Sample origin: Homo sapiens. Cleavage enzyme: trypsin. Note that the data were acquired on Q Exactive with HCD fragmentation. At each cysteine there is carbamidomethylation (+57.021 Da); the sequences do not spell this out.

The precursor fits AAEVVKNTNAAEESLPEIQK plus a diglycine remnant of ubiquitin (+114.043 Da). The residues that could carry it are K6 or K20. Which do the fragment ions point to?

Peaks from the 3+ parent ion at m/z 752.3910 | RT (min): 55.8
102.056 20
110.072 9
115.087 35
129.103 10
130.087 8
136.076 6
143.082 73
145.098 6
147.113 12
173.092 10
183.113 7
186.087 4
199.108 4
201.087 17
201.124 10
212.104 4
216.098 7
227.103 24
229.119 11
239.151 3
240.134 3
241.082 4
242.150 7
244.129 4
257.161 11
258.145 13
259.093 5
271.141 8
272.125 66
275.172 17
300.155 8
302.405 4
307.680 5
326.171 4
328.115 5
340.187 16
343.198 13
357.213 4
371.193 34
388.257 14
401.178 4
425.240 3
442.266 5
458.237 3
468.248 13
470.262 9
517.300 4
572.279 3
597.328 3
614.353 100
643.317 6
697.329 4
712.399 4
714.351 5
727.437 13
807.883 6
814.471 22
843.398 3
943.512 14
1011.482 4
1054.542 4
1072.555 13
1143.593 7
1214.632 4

What is seen for y2 at 275.172, y5 at 614.353 and y7 at 814.471 fits K6 and does not fit K20. The modification sits at K6, so the peptide is AAEVVK(gg)NTNAAEESLPEIQK.

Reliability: very high, 99%
Explained peaks:
imm(E)	102.056
a2	115.087
y1-H2O	129.103
y1-NH3	130.087
b2	143.082
y1	147.113
internal AE-CO	173.092
internal SL-H2O	183.113
internal NA	186.087
internal PE-CO	199.108
internal AE	201.087
internal SL	201.124
internal NT	216.098
internal PE	227.103
internal EV	229.119
internal EE-H2O	241.082
internal IQ	242.150
a3	244.129
y2-H2O	257.161
y2-NH3	258.145
internal EE	259.093
b3	272.125
y2	275.172
internal AEV	300.155
y5^2	307.680
internal LPE	340.187
a4	343.198
b4	371.193
y3	388.257
internal NTNA	401.178
a5	442.266
internal K(gg)NT	458.237
internal PEIQ	468.248
b5	470.262
y4	517.300
internal K(gg)NTN	572.279
y5-NH3	597.328
y5	614.353
b6	712.399
y6	727.437
y7	814.471
y8	943.512
y9-H2O	1054.542
y9	1072.555
y10	1143.593
y11	1214.632